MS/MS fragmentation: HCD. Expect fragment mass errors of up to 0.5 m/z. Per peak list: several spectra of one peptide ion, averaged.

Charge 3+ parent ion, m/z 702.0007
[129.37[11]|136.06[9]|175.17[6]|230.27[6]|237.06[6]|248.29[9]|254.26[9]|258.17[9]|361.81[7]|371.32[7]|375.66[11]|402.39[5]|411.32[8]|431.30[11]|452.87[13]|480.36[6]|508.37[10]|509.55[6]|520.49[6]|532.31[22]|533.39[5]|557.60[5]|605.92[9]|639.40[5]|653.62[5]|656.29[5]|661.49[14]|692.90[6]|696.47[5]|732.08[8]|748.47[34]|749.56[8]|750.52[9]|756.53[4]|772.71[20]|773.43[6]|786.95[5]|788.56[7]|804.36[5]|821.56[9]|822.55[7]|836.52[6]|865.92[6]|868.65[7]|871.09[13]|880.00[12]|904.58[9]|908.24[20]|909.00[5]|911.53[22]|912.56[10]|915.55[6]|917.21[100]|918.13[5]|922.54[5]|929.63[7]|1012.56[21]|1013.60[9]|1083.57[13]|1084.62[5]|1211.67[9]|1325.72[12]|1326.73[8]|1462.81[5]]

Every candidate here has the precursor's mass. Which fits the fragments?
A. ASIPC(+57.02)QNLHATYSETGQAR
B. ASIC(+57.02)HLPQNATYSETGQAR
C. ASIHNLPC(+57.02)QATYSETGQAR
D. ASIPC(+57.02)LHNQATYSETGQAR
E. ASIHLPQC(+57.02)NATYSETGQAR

Candidate D: ASIPC(+57.02)LHNQATYSETGQAR. A count of matched b and y ions gives 14 for A, 14 for B, 14 for C, 19 for D and 12 for E.

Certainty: confident, 99%
Ion assignments:
136.06,imm Y
175.17,y1
254.26,b3-H2O
431.30,y4
532.31,y5
661.49,y6
732.08,y13 2+
748.47,y7
749.56,y7 iso1
786.95,b14 2+
788.56,y14 2+
865.92,b16 2+
868.65,y15 2+
908.24,y16-H2O 2+
911.53,y8
912.56,y8 iso1
917.21,y16 2+
1012.56,y9
1013.60,y9 iso1
1083.57,y10
1084.62,y10 iso1
1211.67,y11
1325.72,y12
1326.73,y12 iso1
1462.81,y13